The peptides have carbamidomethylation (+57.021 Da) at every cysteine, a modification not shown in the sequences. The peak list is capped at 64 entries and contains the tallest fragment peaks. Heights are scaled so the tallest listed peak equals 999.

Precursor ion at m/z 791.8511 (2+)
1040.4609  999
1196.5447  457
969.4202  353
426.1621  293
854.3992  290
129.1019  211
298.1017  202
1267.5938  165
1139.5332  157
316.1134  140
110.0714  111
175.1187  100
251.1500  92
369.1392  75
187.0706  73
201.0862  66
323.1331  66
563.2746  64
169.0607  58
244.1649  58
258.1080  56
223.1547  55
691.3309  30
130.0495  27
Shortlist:
#1 EGEAGVADYQAWMR | 99%
Modified residues: none | Molecular formula: C68H99N19O23S | Calculated monoisotopic mass: 1581.6882 Da | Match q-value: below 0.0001 | Source protein: Cupin fold metalloprotein WbuC cupin domain-containing protein (PP_0748, Q88PV0) | Stretches of unproven order: E1-G2, A11-M13
Marked peaks: {"169.0607": "b2-H2O", "175.1187": "y1", "187.0706": "b2", "201.0862": "int. EA", "258.1080": "int. GEA", "298.1017": "b3-H2O", "316.1134": "b3", "369.1392": "b4-H2O", "426.1621": "b5-H2O", "563.2746": "y4", "691.3309": "y5", "854.3992": "y6", "969.4202": "y7", "1040.4609": "y8", "1139.5332": "y9", "1196.5447": "y10", "1267.5938": "y11"}

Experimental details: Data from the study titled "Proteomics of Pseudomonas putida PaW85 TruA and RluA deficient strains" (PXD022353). Biological source: Pseudomonas putida KT2440. Experimental condition: strain: PaW85 (KT2440 isogenic); material: whole cells; genotype: wild type; medium: M9 glucose + casamino acids; time: mid-log phase. Protease used: trypsin. Note that the instrument was LTQ Orbitrap XL.